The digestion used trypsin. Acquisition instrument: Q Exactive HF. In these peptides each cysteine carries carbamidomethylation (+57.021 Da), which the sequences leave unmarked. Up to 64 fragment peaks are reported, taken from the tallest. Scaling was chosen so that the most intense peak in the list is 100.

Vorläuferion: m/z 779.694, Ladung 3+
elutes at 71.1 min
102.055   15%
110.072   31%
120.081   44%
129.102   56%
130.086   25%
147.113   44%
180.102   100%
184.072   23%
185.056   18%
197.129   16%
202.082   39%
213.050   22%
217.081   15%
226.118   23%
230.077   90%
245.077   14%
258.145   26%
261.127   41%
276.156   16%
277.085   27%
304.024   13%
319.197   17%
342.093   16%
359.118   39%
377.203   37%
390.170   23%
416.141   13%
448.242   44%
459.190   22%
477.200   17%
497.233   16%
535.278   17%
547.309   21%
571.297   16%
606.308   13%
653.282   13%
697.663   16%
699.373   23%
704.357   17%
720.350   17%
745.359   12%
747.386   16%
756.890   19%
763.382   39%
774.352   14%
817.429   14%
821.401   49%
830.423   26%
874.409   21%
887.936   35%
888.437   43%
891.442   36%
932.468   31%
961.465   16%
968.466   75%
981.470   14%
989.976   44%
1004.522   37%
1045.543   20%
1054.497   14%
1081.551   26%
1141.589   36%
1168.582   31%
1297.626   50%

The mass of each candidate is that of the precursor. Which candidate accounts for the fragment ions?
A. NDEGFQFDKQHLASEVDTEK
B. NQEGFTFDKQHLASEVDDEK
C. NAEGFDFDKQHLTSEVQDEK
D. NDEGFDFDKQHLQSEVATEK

D: NDEGFDFDKQHLQSEVATEK. Count the b and y ions that match: 11 for A, 2 for B, 2 for C and 20 for D.

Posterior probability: 99%
Peak annotations: Imm-E 102.055 | Imm-H 110.072 | Imm-F 120.081 | y1-H2O 129.102 | y1-NH3 130.086 | y1 147.113 | y3-H2O 2+ 180.102 | a2 202.082 | b2-NH3 213.050 | int SE 217.081 | b2 230.077 | int DE 245.077 | y2-H2O 258.145 | y2 276.156 | b3-NH3 342.093 | b3 359.118 | y3 377.203 | b4 416.141 | y4 448.242 | y5 547.309 | y10 2+ 571.297 | y12 2+ 699.373 | y13 2+ 756.890 | y7 763.382 | y14 2+ 830.423 | y8-NH3 874.409 | y15 2+ 887.936 | y15 2+ 13C 888.437 | y8 891.442 | y16 2+ 961.465 | y17-NH3 2+ 981.470 | y17 2+ 989.976 | y9 1004.522 | y18 2+ 1054.497 | y10 1141.589